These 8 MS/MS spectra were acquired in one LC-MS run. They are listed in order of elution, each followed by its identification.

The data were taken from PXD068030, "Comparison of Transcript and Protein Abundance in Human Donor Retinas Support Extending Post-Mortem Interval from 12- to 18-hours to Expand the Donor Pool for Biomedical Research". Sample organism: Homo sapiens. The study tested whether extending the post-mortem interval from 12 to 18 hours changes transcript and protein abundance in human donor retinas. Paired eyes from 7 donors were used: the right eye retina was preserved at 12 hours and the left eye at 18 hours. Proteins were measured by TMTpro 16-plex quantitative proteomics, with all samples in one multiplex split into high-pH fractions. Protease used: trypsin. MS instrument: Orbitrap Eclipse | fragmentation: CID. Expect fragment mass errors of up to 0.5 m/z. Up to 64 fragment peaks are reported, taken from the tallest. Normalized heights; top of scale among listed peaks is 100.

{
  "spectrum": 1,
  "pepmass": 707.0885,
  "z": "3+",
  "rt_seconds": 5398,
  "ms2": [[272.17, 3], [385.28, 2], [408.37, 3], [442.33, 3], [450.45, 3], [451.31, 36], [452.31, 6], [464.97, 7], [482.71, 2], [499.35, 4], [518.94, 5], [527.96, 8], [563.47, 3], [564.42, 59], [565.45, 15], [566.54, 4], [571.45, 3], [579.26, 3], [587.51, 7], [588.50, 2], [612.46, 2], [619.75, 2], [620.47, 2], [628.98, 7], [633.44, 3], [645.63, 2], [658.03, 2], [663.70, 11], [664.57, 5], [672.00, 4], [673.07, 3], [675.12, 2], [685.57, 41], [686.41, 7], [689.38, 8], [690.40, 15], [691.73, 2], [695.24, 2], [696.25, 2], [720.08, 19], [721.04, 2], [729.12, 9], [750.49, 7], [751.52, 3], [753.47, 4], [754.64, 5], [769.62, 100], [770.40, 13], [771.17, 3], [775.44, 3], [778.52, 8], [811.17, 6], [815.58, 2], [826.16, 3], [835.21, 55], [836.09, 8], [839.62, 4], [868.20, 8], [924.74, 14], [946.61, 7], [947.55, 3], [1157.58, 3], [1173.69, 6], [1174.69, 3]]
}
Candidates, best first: {"(+304.21)-FSTISTLSDISVLK(+304.21)": 0.90}
Theoretical neutral mass: 2118.2433 Da
Explained intensity: 66%
Bonds covered: 8 of 13
Protein: Protein EFR3 homolog B (EFR3B, Q9Y2G0)
Protein positions: 491-504
Stretches of unproven order: F1-I4, S5-L7
Peak identities: 451.31 = y1 +K(+304.21); 564.42 = y2 +L; 663.70 = y3 +V; 750.49 = y4 +S; 753.47 = b4; 527.96 = b7^2+ +STL; 571.45 = b8^2+ +S; 628.98 = b9^2+ +D; 685.57 = b10^2+ +I; 729.12 = b11^2+ +S; 778.52 = b12^2+ +V; 835.21 = b13^2+ +L; 720.08 = b11-H2O^2+; 769.62 = b12-H2O^2+; 612.46 = a3; 565.45 = y2 isotope; 664.57 = y3 isotope; 751.52 = y4 isotope

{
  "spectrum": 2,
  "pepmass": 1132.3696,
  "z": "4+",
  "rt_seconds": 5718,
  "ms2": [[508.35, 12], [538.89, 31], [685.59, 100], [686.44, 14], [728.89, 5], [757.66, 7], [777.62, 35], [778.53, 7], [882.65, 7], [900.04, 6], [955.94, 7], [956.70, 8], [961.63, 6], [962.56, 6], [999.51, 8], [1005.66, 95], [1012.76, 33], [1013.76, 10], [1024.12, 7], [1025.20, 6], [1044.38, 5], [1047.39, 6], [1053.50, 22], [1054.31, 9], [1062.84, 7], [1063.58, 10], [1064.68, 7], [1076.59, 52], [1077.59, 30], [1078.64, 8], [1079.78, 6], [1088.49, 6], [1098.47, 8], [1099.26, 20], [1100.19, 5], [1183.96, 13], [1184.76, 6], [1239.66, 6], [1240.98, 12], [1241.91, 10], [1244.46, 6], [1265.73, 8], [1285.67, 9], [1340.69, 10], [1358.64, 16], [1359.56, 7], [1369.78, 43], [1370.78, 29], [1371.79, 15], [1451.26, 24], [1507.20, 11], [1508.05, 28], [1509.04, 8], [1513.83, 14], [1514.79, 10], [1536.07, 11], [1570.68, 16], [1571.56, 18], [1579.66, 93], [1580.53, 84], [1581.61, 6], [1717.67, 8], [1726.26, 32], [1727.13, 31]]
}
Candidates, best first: {"(+304.21)-SIC(+57.02)VDQNK(+304.21)PLFITAGLDSFGQIGSPPVPENDIGK(+304.21)": 0.90}
Theoretical neutral mass: 4525.4348 Da
Explained intensity: 54%
Bonds covered: 14 of 33
Protein: Cytoplasmic dynein 2 light intermediate chain 1 (DYNC2LI1, Q8TCX1)
Protein positions: 246-279
Stretches of unproven order: S1-K8, P9-L10, F11-I12, G15-L16, S18-F19, G20-Q21, P25-V27, P28-I32, G33-K34
Peak identities: 508.35 = y2 +GK(+304.21); 1076.59 = y7; 538.89 = y7^2+; 1369.78 = y10 +PPV; 685.59 = y10^2+; 728.89 = y11^2+ +S; 1513.83 = y12 +G; 757.66 = y12^2+; 777.62 = b8^2+; 882.65 = b10^2+ +PL; 1012.76 = b12^2+ +FI; 1063.58 = b13^2+ +T; 1098.47 = b14^2+ +A; 1183.96 = b16^2+ +GL; 1240.98 = b17^2+ +D; 1358.64 = b19^2+ +SF; 1451.26 = b21^2+ +GQ; 1507.20 = b22^2+ +I; 1536.07 = b23^2+ +G; 1579.66 = b24^2+ +S; 1726.26 = b27^2+ +PPV; 961.63 = y6-H2O; 1077.59 = y7 isotope; 1370.78 = y10 isotope; 1514.79 = y12 isotope

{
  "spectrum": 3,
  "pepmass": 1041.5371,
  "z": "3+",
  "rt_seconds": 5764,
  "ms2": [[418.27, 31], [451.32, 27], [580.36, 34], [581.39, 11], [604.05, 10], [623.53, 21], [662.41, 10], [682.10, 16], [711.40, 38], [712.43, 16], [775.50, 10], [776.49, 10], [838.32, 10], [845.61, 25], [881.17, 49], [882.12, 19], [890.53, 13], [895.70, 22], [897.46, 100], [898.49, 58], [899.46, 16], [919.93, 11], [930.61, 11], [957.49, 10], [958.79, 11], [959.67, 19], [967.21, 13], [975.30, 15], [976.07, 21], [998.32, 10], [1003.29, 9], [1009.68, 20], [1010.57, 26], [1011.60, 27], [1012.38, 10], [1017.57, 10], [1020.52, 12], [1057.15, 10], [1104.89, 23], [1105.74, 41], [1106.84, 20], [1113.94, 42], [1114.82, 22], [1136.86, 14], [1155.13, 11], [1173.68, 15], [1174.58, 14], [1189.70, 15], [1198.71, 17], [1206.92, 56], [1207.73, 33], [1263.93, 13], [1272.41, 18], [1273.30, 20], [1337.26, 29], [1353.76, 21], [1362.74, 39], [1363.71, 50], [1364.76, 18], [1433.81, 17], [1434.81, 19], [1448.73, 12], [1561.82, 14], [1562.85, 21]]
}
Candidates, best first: {"(+304.21)-LPFLDSQTGVAQNNC(+57.02)YIWMEK(+304.21)": 0.99}
Theoretical neutral mass: 3121.5862 Da
Explained intensity: 58%
Bonds covered: 16 of 20
Stretches of unproven order: P2-F3, S6-Q7, T8-G9, Q12-N13
Peak identities: 451.32 = y1 +K(+304.21); 580.36 = y2 +E; 711.40 = y3 +M; 897.46 = y4 +W; 1010.57 = y5 +I; 1173.68 = y6 +Y; 845.61 = y10^2+; 881.17 = y11^2+ +A; 930.61 = y12^2+ +V; 1009.68 = y14^2+ +TG; 418.27 = b1 +(+304.21)-L; 662.41 = b3 +PF; 775.50 = b4 +L; 890.53 = b5 +D; 1105.74 = b7 +SQ; 1362.74 = b10 +TGV; 682.10 = b10^2+; 1433.81 = b11 +A; 838.32 = b13^2+ +QN; 895.70 = b14^2+ +N; 1057.15 = b16^2+ +C(+57.02)Y; 1113.94 = b17^2+ +I; 1206.92 = b18^2+ +W; 1272.41 = b19^2+ +M; 1561.82 = b12 or y9; 581.39 = y2 isotope; 712.43 = y3 isotope; 898.49 = y4 isotope; 1106.84 = b7 isotope; 1434.81 = b11 isotope

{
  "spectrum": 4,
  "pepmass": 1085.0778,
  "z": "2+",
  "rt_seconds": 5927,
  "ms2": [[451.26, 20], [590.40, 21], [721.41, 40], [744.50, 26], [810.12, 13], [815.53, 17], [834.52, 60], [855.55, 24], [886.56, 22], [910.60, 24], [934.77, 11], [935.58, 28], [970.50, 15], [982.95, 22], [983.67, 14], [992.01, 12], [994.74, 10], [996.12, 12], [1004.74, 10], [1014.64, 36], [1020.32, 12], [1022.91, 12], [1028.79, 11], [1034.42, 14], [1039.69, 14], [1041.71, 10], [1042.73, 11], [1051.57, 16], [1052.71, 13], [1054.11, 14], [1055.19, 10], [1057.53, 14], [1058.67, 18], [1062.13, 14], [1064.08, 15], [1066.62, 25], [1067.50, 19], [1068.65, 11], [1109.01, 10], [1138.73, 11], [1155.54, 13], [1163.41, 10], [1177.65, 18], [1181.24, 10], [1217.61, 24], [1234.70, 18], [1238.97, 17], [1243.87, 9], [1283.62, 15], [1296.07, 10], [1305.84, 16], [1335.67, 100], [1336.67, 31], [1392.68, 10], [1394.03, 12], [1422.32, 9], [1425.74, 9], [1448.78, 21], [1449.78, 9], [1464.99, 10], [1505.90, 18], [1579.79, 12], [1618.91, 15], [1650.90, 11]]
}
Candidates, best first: {"(+304.21)-TLAMLPGMDLQYVAWR": 0.90}
Theoretical neutral mass: 2168.1447 Da
Explained intensity: 32%
Bonds covered: 5 of 15
Protein: Protein O-linked-mannose beta-1,4-N-acetylglucosaminyltransferase 2 (POMGNT2, Q8NAT1)
Protein positions: 379-394
Stretches of unproven order: T1-L2, P6-D9, L10-R16
Peak identities: 935.58 = y7; 1335.67 = y11; 1448.78 = y12 +L; 1579.79 = y13 +M; 1650.90 = y14 +A; 590.40 = b3 +(+304.21)-TLA; 721.41 = b4 +M; 834.52 = b5 +L; 1234.70 = b9; 970.50 = b7-H2O; 1336.67 = y11 isotope; 1449.78 = y12 isotope

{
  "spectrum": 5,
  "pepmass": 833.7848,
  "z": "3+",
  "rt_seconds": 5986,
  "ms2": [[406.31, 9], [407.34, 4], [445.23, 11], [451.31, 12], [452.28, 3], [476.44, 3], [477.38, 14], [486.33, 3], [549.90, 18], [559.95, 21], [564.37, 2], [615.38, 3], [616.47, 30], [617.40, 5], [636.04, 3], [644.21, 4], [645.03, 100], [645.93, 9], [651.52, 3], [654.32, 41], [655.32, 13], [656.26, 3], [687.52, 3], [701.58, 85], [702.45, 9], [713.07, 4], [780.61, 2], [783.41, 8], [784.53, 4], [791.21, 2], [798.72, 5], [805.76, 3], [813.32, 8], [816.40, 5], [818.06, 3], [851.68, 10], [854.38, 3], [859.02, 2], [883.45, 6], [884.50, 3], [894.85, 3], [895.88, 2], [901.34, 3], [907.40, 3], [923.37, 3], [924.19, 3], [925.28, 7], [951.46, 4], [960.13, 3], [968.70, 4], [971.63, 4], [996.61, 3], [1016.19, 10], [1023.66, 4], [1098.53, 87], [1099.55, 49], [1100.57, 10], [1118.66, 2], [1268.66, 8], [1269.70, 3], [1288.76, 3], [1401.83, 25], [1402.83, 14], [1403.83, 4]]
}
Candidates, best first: {"(+304.21)-TPGGPVSAFLGIPFAEPPMGPR": 0.99}
Theoretical neutral mass: 2498.3316 Da
Explained intensity: 71%
Bonds covered: 9 of 21
Protein: Acetylcholinesterase (ACHE, P22303)
Protein positions: 55-76
Stretches of unproven order: P2-A8, P13-F14, P17-R22
Peak identities: 654.32 = y6; 783.41 = y7 +E; 854.38 = y8 +A; 1098.53 = y10 +PF; 549.90 = y10^2+; 1268.66 = y12 +GI; 406.31 = b1 +(+304.21)-T; 971.63 = b8; 1118.66 = b9 +F; 559.95 = b9^2+; 616.47 = b10^2+ +L; 1288.76 = b11 +G; 645.03 = b11^2+; 1401.83 = b12 +I; 701.58 = b12^2+; 859.02 = b15^2+ +PFA; 655.32 = y6 isotope; 784.53 = y7 isotope; 1099.55 = y10 isotope; 1269.70 = y12 isotope; 1402.83 = b12 isotope

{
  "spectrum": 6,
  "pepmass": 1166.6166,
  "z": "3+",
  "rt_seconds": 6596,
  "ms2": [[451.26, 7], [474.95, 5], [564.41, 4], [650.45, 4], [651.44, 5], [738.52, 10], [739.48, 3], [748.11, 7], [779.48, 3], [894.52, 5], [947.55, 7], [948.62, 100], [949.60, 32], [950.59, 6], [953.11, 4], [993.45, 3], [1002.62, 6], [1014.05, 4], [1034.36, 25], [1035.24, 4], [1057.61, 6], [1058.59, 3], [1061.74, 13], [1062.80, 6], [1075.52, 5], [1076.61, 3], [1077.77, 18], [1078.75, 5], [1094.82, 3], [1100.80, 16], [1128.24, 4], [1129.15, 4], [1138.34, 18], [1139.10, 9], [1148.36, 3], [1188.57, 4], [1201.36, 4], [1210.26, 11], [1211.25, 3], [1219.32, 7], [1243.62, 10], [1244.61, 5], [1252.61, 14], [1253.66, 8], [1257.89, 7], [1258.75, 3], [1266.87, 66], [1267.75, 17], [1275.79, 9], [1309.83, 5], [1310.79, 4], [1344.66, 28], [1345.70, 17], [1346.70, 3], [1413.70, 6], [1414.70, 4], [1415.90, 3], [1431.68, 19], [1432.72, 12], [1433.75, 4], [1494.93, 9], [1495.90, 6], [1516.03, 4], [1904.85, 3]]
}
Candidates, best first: {"(+304.21)-FVVEDYDATSPNDFVGQFTLPLSSLK(+304.21)": 0.99}
Theoretical neutral mass: 3496.8263 Da
Explained intensity: 75%
Bonds covered: 16 of 25
Protein: 1-phosphatidylinositol 4,5-bisphosphate phosphodiesterase delta-3 (PLCD3, Q8N3E9)
Protein positions: 734-759
Stretches of unproven order: F1-V3, D7-A8, P11-F14, G16-Q17, F18-T19, P21-L22
Peak identities: 451.26 = y1 +K(+304.21); 564.41 = y2 +L; 651.44 = y3 +S; 738.52 = y4 +S; 948.62 = y6 +PL; 474.95 = y6^2+; 1061.74 = y7 +L; 1309.83 = y9 +FT; 1494.93 = y11 +GQ; 748.11 = y11^2+; 1034.36 = y16^2+; 1077.77 = y17^2+ +S; 1128.24 = y18^2+ +T; 650.45 = b3 +(+304.21)-FVV; 779.48 = b4 +E; 894.52 = b5 +D; 1057.61 = b6 +Y; 1243.62 = b8 +DA; 1344.66 = b9 +T; 1431.68 = b10 +S; 1904.85 = b14; 953.11 = b14^2+; 1002.62 = b15^2+ +V; 1219.32 = b19^2+; 1275.79 = b20^2+ +L; 1413.70 = b10-H2O; 993.45 = b15-H2O^2+; 1210.26 = b19-H2O^2+; 1266.87 = b20-H2O^2+; 739.48 = y4 isotope; 949.60 = y6 isotope; 1058.59 = b6 isotope; 1062.80 = y7 isotope; 1244.61 = b8 isotope; 1310.79 = y9 isotope; 1345.70 = b9 isotope; 1414.70 = b10-H2O isotope; 1432.72 = b10 isotope; 1495.90 = y11 isotope

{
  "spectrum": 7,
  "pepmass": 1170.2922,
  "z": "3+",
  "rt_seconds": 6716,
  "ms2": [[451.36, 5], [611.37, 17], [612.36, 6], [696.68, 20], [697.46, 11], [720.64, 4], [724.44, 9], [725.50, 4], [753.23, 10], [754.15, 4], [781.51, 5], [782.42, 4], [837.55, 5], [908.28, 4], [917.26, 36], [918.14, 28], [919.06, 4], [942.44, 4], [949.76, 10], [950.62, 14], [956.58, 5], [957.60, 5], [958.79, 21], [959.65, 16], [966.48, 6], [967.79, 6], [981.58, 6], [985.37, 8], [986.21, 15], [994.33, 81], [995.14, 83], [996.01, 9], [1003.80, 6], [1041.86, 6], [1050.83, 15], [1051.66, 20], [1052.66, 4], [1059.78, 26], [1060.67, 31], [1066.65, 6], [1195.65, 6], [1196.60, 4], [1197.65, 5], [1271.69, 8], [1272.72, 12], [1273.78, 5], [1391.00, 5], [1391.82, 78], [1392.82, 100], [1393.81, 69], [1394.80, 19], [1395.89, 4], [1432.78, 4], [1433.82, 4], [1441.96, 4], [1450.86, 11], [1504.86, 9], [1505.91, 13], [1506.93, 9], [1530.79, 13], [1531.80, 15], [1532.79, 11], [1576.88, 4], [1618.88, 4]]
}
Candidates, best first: {"(+304.21)-FLDYLSDLC(+57.02)VSNTTAIPVTQELIC(+57.02)K(+304.21)": 0.90}
Theoretical neutral mass: 3507.8490 Da
Explained intensity: 51%
Bonds covered: 13 of 24
Protein: Inositol 1,4,5-trisphosphate-gated calcium channel ITPR2 (ITPR2, Q14571)
Protein positions: 630-654
Stretches of unproven order: F1-L5, S6-L8, C9-V10, S11-T13, P17-V18, T19-Q20
Peak identities: 451.36 = y1 +K(+304.21); 611.37 = y2 +C(+57.02); 724.44 = y3 +I; 837.55 = y4 +L; 966.48 = y5 +E; 1195.65 = y7 +TQ; 1391.82 = y9 +PV; 696.68 = y9^2+; 1504.86 = y10 +I; 753.23 = y10^2+; 956.58 = b5; 1271.69 = b8 +SDL; 1530.79 = b10 +C(+57.02)V; 917.26 = b13^2+ +SNT; 967.79 = b14^2+ +T; 1059.78 = b16^2+ +AI; 1392.82 = b22^2+; 958.79 = b14-H2O^2+; 994.33 = b15-H2O^2+; 1050.83 = b16-H2O^2+; 612.36 = y2 isotope; 725.50 = y3 isotope; 1196.60 = y7 isotope; 1531.80 = b10 isotope

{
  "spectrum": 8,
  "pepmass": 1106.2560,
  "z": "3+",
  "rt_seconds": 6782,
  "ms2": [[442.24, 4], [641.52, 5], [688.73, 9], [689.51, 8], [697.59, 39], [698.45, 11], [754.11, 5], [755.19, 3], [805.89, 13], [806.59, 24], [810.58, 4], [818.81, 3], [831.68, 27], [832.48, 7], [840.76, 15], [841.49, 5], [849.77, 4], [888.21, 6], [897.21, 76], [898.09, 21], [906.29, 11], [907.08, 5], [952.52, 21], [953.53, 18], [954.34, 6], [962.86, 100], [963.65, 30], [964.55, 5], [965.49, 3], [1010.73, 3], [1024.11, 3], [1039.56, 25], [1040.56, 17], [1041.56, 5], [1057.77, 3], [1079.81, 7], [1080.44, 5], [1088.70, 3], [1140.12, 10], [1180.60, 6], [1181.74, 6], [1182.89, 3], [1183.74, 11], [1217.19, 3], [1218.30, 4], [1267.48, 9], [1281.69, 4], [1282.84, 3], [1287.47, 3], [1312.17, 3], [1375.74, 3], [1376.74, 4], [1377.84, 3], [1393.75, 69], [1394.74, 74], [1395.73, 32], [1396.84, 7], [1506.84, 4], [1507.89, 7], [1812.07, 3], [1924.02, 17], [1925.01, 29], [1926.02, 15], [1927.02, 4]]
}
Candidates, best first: {"(+304.21)-VGYWAEGLTLDTSLIPWASPSAGPLPASR": 0.90}
Theoretical neutral mass: 3315.7464 Da
Explained intensity: 58%
Bonds covered: 8 of 28
Protein: Metabotropic glutamate receptor 2 (GRM2, Q14416)
Protein positions: 471-499
Stretches of unproven order: V1-L8, D11-T12, S13-L14, P16-A18, P20-R29
Peak identities: 952.52 = y10; 1039.56 = y11 +S; 1393.75 = y14 +PWA; 697.59 = y14^2+; 1506.84 = y15 +I; 754.11 = y15^2+; 1180.60 = b8; 1281.69 = b9 +T; 1394.74 = b10 +L; 805.89 = b12^2+ +DT; 906.29 = b14^2+ +SL; 1924.02 = b15 +I; 962.86 = b15^2+; 1375.74 = y14-H2O; 897.21 = b14-H2O^2+; 1040.56 = y11 isotope; 1282.84 = b9 isotope; 1395.73 = b10 isotope